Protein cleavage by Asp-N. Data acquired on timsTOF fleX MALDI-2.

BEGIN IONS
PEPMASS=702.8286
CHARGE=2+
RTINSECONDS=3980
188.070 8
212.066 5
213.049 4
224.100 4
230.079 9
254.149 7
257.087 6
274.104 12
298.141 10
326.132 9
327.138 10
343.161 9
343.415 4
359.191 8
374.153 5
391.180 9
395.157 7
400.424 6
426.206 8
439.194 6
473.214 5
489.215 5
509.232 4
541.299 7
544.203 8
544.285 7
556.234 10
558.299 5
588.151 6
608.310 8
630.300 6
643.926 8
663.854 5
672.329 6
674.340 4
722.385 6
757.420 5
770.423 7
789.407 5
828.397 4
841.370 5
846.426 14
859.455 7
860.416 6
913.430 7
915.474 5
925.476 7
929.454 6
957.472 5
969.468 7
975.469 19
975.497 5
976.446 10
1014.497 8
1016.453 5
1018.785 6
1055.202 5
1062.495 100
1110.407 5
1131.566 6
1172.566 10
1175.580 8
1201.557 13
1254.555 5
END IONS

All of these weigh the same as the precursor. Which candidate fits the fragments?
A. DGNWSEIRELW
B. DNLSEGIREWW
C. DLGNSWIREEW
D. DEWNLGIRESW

Option B, DNLSEGIREWW. b and y ions matched: 0 for A, 9 for B, 0 for C and 1 for D.

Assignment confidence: high
Fragment annotation:
| m/z | ion |
|---|---|
| 1062.495 | y8 |
| 975.469 | y7 |
| 846.426 | y6 |
| 274.104 | int(SEG) |
| 326.132 | b3-NH3 |
| 391.180 | y2 |
| 343.161 | b3 |
| 230.079 | b2 |
| 1014.497 | b9 |
| 1175.580 | y9 |
| 957.472 | y7-H2O |
| 212.066 | b2-H2O |
| 789.407 | y5 |
| 213.049 | b2-NH3 |